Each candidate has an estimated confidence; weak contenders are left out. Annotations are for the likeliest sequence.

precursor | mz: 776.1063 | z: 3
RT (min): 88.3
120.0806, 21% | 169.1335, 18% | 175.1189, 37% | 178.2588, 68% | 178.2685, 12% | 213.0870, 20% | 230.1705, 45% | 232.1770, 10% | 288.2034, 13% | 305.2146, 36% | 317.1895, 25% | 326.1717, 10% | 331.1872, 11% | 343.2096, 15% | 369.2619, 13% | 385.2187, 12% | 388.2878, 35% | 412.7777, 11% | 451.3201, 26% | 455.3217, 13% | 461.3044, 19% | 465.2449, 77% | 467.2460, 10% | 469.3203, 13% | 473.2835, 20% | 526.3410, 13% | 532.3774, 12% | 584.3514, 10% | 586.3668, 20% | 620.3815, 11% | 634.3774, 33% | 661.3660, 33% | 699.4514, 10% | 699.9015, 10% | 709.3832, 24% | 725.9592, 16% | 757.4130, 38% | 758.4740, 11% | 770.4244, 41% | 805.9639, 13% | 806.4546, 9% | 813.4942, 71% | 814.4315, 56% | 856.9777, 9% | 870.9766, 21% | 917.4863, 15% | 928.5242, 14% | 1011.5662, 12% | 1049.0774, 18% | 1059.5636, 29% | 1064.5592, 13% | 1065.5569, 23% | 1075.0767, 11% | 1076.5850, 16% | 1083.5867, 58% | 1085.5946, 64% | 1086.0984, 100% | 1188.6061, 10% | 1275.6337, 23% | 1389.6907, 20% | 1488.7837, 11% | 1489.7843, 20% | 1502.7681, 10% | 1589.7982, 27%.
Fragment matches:
y1 175.1189
y2 288.2034
y4 473.2835
y5 586.3668
y6 699.4514
y7 813.4942
y8 928.5242
y9 1059.5636
y10 1188.6061
y11 1275.6337
y12 1389.6907
y13 1502.7681
y14 1589.7982
b1^2 369.2619
b2^2 412.7777
b3^2 469.3203
b4^2 526.3410
b6^2 634.3774
b7^2 699.9015
b8^2 757.4130
b9^2 814.4315
b10^2 870.9766
y3-NH3 385.2187
p-NH3^3 770.4244
cleaved tag 305.2146
Sequence: [TMTpro]-K[TMTpro]SLNSEMDNILANLR - firm
Formula: C87[13C]14H174N24[15N]4O31S; Calculated monoisotopic mass: 2325.2972 Da; Cleavages seen: 13 of 14; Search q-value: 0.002; Organism: Mus musculus; Termini: one end was not made by the enzyme

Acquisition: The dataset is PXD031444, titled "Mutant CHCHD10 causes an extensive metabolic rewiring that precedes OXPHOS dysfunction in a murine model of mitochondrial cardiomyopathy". Species: Mus musculus. Experimental condition: material: heart. Proteolytic enzyme: trypsin. Spectra from Orbitrap Fusion Lumos, fragmentation method HCD.